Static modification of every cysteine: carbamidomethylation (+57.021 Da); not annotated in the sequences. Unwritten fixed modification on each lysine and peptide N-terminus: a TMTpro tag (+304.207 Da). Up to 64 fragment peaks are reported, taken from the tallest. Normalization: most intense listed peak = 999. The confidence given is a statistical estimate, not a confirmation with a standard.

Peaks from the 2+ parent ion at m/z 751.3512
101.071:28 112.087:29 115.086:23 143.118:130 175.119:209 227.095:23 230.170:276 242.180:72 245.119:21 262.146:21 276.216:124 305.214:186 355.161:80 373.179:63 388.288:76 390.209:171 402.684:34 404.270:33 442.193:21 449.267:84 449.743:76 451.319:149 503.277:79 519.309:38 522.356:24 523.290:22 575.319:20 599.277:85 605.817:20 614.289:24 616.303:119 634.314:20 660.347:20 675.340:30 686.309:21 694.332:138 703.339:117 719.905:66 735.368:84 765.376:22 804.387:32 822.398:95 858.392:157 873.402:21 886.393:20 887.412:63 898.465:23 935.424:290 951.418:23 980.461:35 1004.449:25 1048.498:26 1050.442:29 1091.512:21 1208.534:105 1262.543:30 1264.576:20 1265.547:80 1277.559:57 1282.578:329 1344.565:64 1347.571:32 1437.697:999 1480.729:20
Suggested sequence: M(ox)DMTSPEQSR (high, 95%)
Chemical formula: C53[13C]7H101N15[15N]2O23S2; Bonds covered: 8 of 9; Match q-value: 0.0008; Protein match: Chromosome alignment-maintaining phosphoprotein 1 (CHAMP1, Q96JM3); Residues: 671-680; Neutral mass: 1500.688 Da
Labelled peaks:
101.071 28 imm. Q
112.087 29 imm. R-NH3
115.086 23 n/a
143.118 130 n/a
175.119 209 y1
227.095 23 n/a
230.170 276 n/a
242.180 72 n/a
245.119 21 n/a
262.146 21 y2
276.216 124 n/a
305.214 186 cleaved tag
355.161 80 internal PEQ
373.179 63 y3-NH3
388.288 76 n/a
390.209 171 y3
402.684 34 n/a
404.270 33 n/a
442.193 21 internal SPEQ
449.267 84 n/a
449.743 76 n/a
451.319 149 n/a
503.277 79 b2-CH4SO
519.309 38 n/a
522.356 24 n/a
523.290 22 n/a
575.319 20 n/a
599.277 85 y5-NH3
605.817 20 n/a
614.289 24 n/a
616.303 119 y5
634.314 20 b3-CH4SO
660.347 20 n/a
675.340 30 n/a
686.309 21 y6-NH3
694.332 138 n/a
703.339 117 y6
719.905 66 n/a
735.368 84 b4-CH4SO
765.376 22 n/a
804.387 32 y7
822.398 95 b5-CH4SO
858.392 157 n/a
873.402 21 n/a
886.393 20 b5
887.412 63 n/a
898.465 23 n/a
935.424 290 y8
951.418 23 n/a
980.461 35 n/a
1004.449 25 n/a
1048.498 26 b7-CH4SO
1050.442 29 y9
1091.512 21 n/a
1208.534 105 n/a
1262.543 30 n/a
1264.576 20 n/a
1265.547 80 n/a
1277.559 57 n/a
1282.578 329 n/a
1344.565 64 n/a
1347.571 32 n/a
1437.697 999 n/a
1480.729 20 n/a

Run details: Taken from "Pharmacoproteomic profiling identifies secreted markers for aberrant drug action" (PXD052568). Material from Homo sapiens was analysed. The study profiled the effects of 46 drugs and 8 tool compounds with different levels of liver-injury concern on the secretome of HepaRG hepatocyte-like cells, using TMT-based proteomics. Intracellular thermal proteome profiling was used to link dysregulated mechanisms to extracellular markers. Secretome or cell samples prepared by SP3 with trypsin/LysC digestion, TMT or TMTpro labelling, and high-pH reversed-phase fractionation. Nano-LC C18 (50 cm) separation, data-dependent HCD on Q Exactive or Orbitrap Fusion Lumos. Sample details: strain: HepaRG. Protease: trypsin.